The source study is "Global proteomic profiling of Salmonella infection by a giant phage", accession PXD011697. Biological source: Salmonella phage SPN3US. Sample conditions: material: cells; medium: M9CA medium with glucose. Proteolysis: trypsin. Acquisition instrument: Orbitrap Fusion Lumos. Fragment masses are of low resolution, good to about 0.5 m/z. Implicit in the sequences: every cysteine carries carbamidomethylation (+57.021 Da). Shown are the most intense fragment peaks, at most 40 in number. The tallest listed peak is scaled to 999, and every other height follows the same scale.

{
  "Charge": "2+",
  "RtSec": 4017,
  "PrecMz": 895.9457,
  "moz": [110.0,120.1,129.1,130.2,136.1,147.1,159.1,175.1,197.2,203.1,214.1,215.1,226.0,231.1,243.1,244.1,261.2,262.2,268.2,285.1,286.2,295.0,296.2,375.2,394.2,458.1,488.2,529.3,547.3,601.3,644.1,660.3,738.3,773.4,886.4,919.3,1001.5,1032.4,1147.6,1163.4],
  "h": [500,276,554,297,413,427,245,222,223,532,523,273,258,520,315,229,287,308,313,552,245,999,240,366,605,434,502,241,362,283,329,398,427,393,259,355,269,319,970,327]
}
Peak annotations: y1 147.1, y2 262.2, y3 375.2, y4 488.2, y5 601.3, y6 738.3, y10 1147.6, b2 295.0, b3 458.1, b4 529.3, b5 644.1, y1-H2O 129.1, a1 120.1, Imm-H 110.0, Imm-Y 136.1
Proposed peptides:
1. M(ox)M(ox)YADPQALHLLLDK | 0.99
Molecular formula: C79H127N19O24S2
Explained intensity: 45%
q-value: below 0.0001
Measured neutral mass: 1789.877 Da
Residues whose order the peaks leave open: P6-L9